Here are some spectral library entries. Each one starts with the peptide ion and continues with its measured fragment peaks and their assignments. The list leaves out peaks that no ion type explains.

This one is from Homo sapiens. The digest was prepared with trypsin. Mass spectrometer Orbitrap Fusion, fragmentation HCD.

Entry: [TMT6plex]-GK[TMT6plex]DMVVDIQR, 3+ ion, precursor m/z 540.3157
602.343 100 = b7++
416.260 65 = y3
380.241 62 = b3++
175.118 52 = y1
445.762 26 = b4++
495.297 23 = b5++
860.464 20 = y7
230.169 16 = intact tag
544.832 14 = b6++
531.292 11 = y4
286.152 10 = y2-NH3
158.092 9 = y1-NH3
722.915 9 = b9++
303.175 6 = y2
630.354 5 = y5
287.191 4 = b1
Est. probability: 99%

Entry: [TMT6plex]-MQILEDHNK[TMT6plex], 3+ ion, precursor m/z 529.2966
230.169 100 = intact tag
489.266 52 = b2
602.352 35 = b3
376.275 33 = y1
959.506 25 = b6
361.210 17 = b1
715.435 16 = b4
314.192 14 = y3++
574.359 13 = a3
627.373 12 = y3
844.478 9 = b5
473.287 9 = y2-NH3
742.403 6 = y4
871.443 6 = y5
Est. probability: 99%